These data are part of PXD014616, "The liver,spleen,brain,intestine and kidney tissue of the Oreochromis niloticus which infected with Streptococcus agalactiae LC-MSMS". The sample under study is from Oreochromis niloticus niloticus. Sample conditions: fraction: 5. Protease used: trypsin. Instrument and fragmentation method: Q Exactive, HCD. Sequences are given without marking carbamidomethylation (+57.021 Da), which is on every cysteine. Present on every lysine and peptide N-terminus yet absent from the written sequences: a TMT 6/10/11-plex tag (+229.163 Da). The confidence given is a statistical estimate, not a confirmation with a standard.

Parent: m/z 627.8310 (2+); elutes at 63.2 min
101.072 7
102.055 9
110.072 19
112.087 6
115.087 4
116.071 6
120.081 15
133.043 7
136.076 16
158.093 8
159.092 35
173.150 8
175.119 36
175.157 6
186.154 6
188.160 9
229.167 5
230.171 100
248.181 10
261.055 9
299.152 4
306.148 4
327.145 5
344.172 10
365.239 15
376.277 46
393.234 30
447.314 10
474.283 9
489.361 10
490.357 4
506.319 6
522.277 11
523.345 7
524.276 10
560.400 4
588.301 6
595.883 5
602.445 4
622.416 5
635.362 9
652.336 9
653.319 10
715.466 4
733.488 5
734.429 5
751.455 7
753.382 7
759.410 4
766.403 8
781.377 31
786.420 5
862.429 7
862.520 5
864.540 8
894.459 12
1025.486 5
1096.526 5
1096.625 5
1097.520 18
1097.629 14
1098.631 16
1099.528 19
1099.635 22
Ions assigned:
- y(1) +R, 175.12
- y(3) +LW, 474.28
- y(6) +MQE, 862.43
- b(1) +Y, 393.23
- b(2) +M, 524.28
- b(3) +Q, 652.34
- b(4) +E, 781.38
- b(5) +L, 894.46
- y(1)-17, 158.09
- y(2)-17, 344.17
- a(1), 365.24
- a(4), 753.38
- imm(Q), 101.07
- imm(E), 102.06
- imm(R-17), 112.09
- imm(Y), 136.08
- imm(W), 159.09
- intact tag, 230.17
Rank 1: YMQELWR [0.98]
Modifications: only the fixed ones
Elemental formula: C55[13C]4H88N13[15N]O14S
Calculated mass: 1253.6430 Da
Error: +3.6 ppm
Backbone bonds with an ion: 6 of 6
Protein's organism: Oreochromis niloticus
Precursor neutral mass: 1253.647 Da
Residues whose order the peaks leave open: none